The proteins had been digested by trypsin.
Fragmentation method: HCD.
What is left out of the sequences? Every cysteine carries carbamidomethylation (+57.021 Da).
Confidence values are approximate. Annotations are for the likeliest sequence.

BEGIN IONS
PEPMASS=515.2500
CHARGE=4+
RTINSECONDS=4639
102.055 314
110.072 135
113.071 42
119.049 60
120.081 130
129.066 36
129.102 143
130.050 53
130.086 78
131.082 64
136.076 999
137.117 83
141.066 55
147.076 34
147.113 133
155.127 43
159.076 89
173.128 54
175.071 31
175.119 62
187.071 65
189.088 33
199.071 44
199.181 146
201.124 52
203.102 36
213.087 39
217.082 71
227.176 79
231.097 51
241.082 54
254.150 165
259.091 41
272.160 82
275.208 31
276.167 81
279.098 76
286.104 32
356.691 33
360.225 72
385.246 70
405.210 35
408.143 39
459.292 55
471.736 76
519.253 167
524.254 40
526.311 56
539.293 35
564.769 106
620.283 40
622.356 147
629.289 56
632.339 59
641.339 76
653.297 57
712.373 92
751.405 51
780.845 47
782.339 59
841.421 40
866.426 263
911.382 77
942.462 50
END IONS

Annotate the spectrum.
y(1) +K = 147.113, y(2) +K = 275.208, y(4) +NH = 526.311, y(5) +N(+0.98) = 641.339, y(6) +A = 712.373, y(6)++ = 356.691, y(7) +E = 841.421, y(8) +T = 942.462, y(8)++ = 471.736, y(10)++ +GE = 564.769, y(11)++ +E = 629.289, y(14)++ +SSE = 780.845, b(2) +GT = 159.076, b(3) +I = 272.160, b(4) +L = 385.246, y(1)-H2O = 129.102, y(1)-NH3 = 130.086, y(11)-H2O++ = 620.283, b(2)-H2O = 141.066, b(3)-H2O = 254.150, a(2) = 131.082, imm E = 102.055, imm H = 110.072

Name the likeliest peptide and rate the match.
GTILISSEEGETEAN(+0.98)NHKK
Chance of being right: 85%
Lower-ranked matches: GTILISSEEGETEANN(+0.98)HKK, probability 5%

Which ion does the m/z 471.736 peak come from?
m/z 471.736 is assigned as y(8)++, that is, the last 8 residues (TEANNHKK), charge 2+.

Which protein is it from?
SUMO-activating enzyme subunit 2 (UBA2, Q9UBT2), residues 487 to 505.

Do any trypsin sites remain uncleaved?
1, after K18.